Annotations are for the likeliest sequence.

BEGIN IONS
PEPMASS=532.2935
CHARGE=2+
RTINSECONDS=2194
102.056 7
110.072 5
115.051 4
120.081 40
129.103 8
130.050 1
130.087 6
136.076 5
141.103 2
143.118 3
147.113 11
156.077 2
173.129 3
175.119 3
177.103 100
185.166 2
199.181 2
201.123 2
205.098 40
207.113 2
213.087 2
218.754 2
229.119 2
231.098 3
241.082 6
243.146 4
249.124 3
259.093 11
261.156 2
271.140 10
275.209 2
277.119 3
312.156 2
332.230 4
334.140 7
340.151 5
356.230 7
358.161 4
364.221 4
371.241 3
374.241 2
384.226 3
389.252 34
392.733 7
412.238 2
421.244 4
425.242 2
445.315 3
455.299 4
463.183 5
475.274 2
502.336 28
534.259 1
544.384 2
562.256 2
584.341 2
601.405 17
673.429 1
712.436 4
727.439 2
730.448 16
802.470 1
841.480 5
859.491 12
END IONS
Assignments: y1 +K at 147.113; y2 +K(gg) at 389.252; y3 +I at 502.336; y4 +V at 601.405; y5 +E at 730.448; y6 +E at 859.491; b2 +GF at 205.098; b3 +E at 334.140; b4 +E at 463.183; b5 +V at 562.256; y1-H2O at 129.103; y1-NH3 at 130.087; y2-H2O at 371.241; y5-H2O at 712.436; y6-H2O at 841.480; y6-H2O 2+ at 421.244; a2 at 177.103; a5 at 534.259; internal EV-CO at 201.123; internal EV at 229.119; internal EE-CO at 231.098; internal EE-H2O at 241.082; internal FE-CO at 249.124; internal EE at 259.093; internal FE at 277.119; internal EEV-H2O at 340.151; internal IK(gg) at 356.230; internal EEV at 358.161; internal VIK(gg) at 455.299; internal EVIK(gg) at 584.341; immonium E at 102.056; immonium F at 120.081
Peptide: GFEEVIK(gg)K, 99%
PTMs: a diglycine remnant of ubiquitin on K7
Formula: C48H78N12O15
Monoisotopic mass: 1062.5710 Da
Cleavages seen: 6 of 7
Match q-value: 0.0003
Protein match: Mitochondrial import receptor subunit TOM70 (TOMM70, O94826)
Protein positions: 464-471
Residues the ladder does not order: G1-F2

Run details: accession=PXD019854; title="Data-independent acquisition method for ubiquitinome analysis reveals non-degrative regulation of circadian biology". The sample is from Homo sapiens. Recorded for this sample: strain: U2OS; material: cells; treatment: MG132 (proteasome inhibitor); dose: 10 µM; time: 4 h; medium: DMEM with 10% fetal bovine serum; extract: diGly (K-ε-GG) antibody enrichment; fraction: pool P2. The proteins were cleaved with trypsin. MS instrument: Q Exactive | fragmentation: HCD.